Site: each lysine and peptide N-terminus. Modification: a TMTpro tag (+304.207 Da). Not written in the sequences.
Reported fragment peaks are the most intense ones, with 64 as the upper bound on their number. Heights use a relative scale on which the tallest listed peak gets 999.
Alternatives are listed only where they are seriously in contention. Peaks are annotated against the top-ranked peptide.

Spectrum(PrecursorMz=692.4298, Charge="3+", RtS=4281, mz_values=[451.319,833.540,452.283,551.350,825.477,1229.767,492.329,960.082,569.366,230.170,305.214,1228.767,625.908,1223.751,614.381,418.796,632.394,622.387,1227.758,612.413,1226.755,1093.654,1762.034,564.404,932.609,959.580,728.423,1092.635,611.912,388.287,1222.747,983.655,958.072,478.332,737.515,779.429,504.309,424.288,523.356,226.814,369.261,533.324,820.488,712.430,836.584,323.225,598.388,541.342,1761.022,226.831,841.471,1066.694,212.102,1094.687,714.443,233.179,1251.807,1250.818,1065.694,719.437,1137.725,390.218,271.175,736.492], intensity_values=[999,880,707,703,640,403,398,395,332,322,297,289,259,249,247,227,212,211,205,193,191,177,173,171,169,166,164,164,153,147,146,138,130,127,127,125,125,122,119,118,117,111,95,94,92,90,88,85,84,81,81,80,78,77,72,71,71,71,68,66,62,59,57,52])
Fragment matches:
451.319 y1 +K
614.381 y2 +Y
728.423 y3 +N
825.477 y4 +P
1092.635 y7 +PGL
737.515 b1 +K
369.261 b1²⁺
836.584 b2 +V
418.796 b2²⁺
983.655 b3 +F
492.329 b3²⁺
1137.725 b5 +PG
569.366 b5²⁺
1250.818 b6 +L
625.908 b6²⁺
305.214 whole tag
Putative peptide: KVFPGLPNYK
P(correct): 99%
Could also be: n/a
Modifications: only the fixed ones
Elemental formula: C81[13C]21H162N16[15N]6O22
Matched intensity: 33%
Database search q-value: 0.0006
Neutral mass: 2074.268 Da
Order not fixed by the main ion series: P4-G5
Further peaks fit a co-eluting peptide: FVPATLK (2+, m/z 692.45): b2 551.350, y2 564.404, b4 719.437, y4 736.492, b5 820.488, y5 833.540, y6 932.609

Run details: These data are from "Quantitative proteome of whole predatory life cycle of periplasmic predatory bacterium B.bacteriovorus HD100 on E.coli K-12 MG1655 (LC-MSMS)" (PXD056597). Organism: Bdellovibrio bacteriovorus HD100. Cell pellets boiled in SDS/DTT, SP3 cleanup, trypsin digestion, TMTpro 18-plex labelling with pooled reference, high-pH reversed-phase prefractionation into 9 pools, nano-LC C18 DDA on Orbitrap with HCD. The sample: strain: HD100 and K-12 MG1655; material: cell pellet; genotype: wild type; medium: Ca/HEPES buffer. Cleavage enzyme: trypsin. The instrument was Orbitrap Fusion Lumos.